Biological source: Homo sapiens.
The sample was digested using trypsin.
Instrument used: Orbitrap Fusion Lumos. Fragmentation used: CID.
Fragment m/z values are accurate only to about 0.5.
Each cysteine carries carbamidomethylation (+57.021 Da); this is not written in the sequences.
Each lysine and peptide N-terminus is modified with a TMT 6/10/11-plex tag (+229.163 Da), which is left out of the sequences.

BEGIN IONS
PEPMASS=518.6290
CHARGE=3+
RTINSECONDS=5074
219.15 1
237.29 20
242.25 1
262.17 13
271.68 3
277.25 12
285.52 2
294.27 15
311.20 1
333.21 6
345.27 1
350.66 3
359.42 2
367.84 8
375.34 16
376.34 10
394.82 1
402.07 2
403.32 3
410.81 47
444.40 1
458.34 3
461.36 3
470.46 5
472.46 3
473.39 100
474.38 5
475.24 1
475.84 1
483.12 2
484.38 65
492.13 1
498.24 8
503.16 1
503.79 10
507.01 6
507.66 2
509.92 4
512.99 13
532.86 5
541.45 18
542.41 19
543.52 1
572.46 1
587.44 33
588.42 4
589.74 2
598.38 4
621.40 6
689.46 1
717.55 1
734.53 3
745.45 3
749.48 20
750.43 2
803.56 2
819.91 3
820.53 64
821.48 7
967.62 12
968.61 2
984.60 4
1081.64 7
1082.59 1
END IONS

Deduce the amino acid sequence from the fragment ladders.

Precursor: m/z 518.6290; charge: 3+; neutral mass: 1552.865 Da.

y ladder, read from the C-terminal end, beginning with water plus a proton (19.018):
y1 376.34: +357.32 = K(+229.16)
y2 473.39: +97.05 = P
y3 587.44: +114.05 = N
y4 734.53: +147.09 = F
Subtract the last y ion from the whole peptide (MH+): 819.34 = a gap, not read here

b ladder (N-terminus first), start = proton (1.007):
b2 458.34: +457.33 = possibly D + L/I, or E + V, or M + P, or N + N, after taking off the terminal +229.16
b3 621.40: +163.06 = Y
b4 749.48: +128.08 = Q
b5 820.53: +71.05 = A
b6 967.62: +147.09 = F
b7 1081.64: +114.02 = N
End of the b ladder to MH+ - H2O: 454.22 = possibly K(+229.16) + P

So far the sequence reads <457.33>YQAFNPK, with masses in place of the unread parts.

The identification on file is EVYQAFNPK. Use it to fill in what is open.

Gap 457.33 -> (+229.16)-EV (457.274)
The peptide's calculated mass is 1552.866 Da.

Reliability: 99%
Assignments: y2 2+ = 237.29, y3 2+ = 294.27, y4 2+ = 367.84, b4 2+ = 375.34, y1 = 376.34, y5 2+ = 403.32, b5 2+ = 410.81, b2 = 458.34, y2 = 473.39, y2 13C = 474.38, b6 2+ = 484.38, prec-H2O 3+ = 512.99, b7 2+ = 541.45, y3 = 587.44, y3 13C = 588.42, y8 2+ = 598.38, b3 = 621.40, y4 = 734.53, b4 = 749.48, b4 13C = 750.43, b5-NH3 = 803.56, b5 = 820.53, b5 13C = 821.48, b6 = 967.62, b6 13C = 968.61, b7 = 1081.64, b7 13C = 1082.59